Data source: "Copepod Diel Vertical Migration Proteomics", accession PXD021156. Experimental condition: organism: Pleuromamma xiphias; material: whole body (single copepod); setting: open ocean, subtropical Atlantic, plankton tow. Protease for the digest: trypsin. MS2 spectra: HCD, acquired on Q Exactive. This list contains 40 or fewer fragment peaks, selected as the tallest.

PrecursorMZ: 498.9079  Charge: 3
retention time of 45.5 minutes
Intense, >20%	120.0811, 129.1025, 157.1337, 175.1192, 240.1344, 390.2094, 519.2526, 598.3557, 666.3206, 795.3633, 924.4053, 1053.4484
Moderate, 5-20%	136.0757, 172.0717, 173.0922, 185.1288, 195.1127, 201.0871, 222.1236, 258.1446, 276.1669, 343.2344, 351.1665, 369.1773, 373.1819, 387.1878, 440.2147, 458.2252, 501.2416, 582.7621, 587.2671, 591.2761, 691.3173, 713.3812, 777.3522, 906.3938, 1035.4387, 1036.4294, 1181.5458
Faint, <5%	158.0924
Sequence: none found